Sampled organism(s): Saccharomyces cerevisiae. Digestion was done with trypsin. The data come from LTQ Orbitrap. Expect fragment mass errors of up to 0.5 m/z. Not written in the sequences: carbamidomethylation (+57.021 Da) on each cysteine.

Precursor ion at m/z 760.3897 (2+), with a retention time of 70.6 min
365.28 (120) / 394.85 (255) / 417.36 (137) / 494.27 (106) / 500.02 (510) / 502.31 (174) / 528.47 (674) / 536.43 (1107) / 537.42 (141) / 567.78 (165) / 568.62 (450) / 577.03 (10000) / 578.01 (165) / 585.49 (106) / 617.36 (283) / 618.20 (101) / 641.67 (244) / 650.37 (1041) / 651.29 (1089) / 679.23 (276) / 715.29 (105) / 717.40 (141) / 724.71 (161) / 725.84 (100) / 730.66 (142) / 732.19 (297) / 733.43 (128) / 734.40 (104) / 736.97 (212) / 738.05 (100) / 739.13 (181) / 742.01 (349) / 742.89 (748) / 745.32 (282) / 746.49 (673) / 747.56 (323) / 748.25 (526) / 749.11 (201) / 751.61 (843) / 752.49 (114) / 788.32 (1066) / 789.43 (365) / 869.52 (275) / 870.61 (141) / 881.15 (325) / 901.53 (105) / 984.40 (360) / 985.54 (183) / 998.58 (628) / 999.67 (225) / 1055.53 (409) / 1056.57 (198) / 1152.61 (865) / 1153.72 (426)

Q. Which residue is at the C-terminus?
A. Arginine, symbol R.

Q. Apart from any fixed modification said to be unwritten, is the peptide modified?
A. Yes, it is modified: a heavy SILAC label on R13.

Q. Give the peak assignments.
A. 394.85: y6++ | 528.47: y9++ | 536.43: y4+ | 537.42: y4+ isotope | 577.03: y10++ | 650.37: y11++ | 651.29: y5+ | 732.19: b7+ | 751.61: parent-H2O++ | 788.32: y6+ | 789.43: y6+ isotope | 869.52: b8+ | 870.61: b8+ isotope | 984.40: b9+ | 985.54: b9+ isotope | 998.58: y8+ | 999.67: y8+ isotope | 1055.53: y9+ | 1056.57: y9+ isotope | 1152.61: y10+ | 1153.72: y10+ isotope

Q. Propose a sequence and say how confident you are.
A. YGFPGPIHDLQNR[Label:13C(6)]
Conf.: very high, 99%

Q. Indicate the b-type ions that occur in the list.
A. b7, b8 and b9.

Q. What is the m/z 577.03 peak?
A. m/z 577.03: y10++, the last 10 residues (PGPIHDLQNR), charge 2+.

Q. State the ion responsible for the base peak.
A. m/z 577.03, ion y10++, the last 10 residues (PGPIHDLQNR), charge 2+.

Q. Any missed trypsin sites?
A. It has none.